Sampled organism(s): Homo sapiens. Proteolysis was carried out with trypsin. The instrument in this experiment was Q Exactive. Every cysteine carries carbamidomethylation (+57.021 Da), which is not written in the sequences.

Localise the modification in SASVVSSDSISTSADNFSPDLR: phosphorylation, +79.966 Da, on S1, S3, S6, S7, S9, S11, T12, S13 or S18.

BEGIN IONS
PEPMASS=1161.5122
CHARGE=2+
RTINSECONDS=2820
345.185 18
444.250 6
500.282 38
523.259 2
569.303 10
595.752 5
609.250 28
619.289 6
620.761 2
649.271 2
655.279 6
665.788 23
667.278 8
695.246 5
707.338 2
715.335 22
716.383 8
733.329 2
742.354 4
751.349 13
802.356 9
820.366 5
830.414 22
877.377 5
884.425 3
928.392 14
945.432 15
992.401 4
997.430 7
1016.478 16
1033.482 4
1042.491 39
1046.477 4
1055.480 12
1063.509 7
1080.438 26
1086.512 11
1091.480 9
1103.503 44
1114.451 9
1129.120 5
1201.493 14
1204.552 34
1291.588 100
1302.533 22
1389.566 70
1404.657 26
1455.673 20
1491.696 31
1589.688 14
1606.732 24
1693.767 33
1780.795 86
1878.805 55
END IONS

The modification lies on S18, hence SASVVSSDSISTSADNFS(+79.97)PDLR. The ion evidence from y5 at 667.278, y7 at 928.392 and y9 at 1114.451 matches a modified S18 and not a modification on S13. Fits S18, not T12: y5 at 667.278, y7 at 928.392 and y9 at 1114.451. Agreement with y7 at 928.392, y9 at 1114.451 and y11 at 1302.533 is found for S18 but not for S11.

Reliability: 0.99
Ions assigned: 500.282 y4; 667.278 y5; 928.392 y7; 1114.451 y9; 1201.493 y10; 1302.533 y11; 1389.566 y12; 1589.688 y14; 1878.805 y17; 444.250 b5; 733.329 b8; 820.366 b9; 569.303 y5-H3PO4; 649.271 y5-H2O; 716.383 y6-H3PO4; 830.414 y7-H3PO4; 945.432 y8-H3PO4; 1016.478 y9-H3PO4; 1204.552 y11-H3PO4; 1291.588 y12-H3PO4; 1404.657 y13-H3PO4; 1491.696 y14-H3PO4; 1606.732 y15-H3PO4; 1693.767 y16-H3PO4; 1780.795 y17-H3PO4; 1033.482 y20-H3PO4 2+; 715.335 b8-H2O; 802.356 b9-H2O; 1103.503 b12-H2O